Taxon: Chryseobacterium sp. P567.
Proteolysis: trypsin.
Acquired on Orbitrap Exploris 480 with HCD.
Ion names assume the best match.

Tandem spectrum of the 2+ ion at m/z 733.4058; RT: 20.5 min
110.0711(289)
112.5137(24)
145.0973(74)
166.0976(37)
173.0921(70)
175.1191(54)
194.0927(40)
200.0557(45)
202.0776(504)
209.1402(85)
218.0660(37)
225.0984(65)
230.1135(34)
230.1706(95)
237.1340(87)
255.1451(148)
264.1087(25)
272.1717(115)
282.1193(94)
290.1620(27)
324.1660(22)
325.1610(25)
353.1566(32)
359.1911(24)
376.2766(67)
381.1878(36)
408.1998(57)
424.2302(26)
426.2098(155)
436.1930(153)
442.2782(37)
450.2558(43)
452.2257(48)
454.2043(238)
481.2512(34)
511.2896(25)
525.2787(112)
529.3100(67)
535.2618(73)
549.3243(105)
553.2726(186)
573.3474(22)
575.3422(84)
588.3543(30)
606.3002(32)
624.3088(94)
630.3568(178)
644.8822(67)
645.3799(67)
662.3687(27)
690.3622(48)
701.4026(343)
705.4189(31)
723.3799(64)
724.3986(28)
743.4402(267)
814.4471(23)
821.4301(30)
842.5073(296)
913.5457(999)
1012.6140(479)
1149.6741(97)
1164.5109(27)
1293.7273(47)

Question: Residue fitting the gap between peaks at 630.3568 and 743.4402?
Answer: The gap equals 113.0834 and corresponds to leucine or isoleucine (L/I), which has a residue mass of 113.0841.

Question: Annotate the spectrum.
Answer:
| m/z | ion |
|---|---|
| 175.1191 | y1 |
| 272.1717 | y2 |
| 442.2782 | y4 |
| 529.3100 | y5 |
| 630.3568 | y6 |
| 743.4402 | y7 |
| 842.5073 | y8 |
| 913.5457 | y9 |
| 1012.6140 | y10 |
| 1149.6741 | y11 |
| 575.3422 | y11^2 |
| 1293.7273 | y13 |
| 173.0921 | b2 |
| 230.1135 | b3 |
| 454.2043 | b5 |
| 553.2726 | b6 |
| 624.3088 | b7 |
| 723.3799 | b8 |
| 255.1451 | y2-NH3 |
| 436.1930 | b5-H2O |
| 535.2618 | b6-H2O |
| 606.3002 | b7-H2O |
| 145.0973 | a2 |
| 426.2098 | a5 |
| 525.2787 | a6 |
| 724.3986 | precursor-H2O^2 |
| 209.1402 | int(HV-CO) |
| 225.0984 | int(SH) |
| 237.1340 | int(HV) |
| 264.1087 | int(GSH-H2O) |
| 282.1193 | int(GSH) |
| 324.1660 | int(SHV) |
| 353.1566 | int(AGSH) |
| 359.1911 | int(ITSG) |
| 381.1878 | int(GSHV) |
| 110.0711 | H immonium |

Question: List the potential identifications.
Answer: TAGSHVAVITSGIPR (prob. 90%)

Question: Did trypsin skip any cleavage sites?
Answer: No.

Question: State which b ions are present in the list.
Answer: b2, b3, b5, b6, b7 and b8.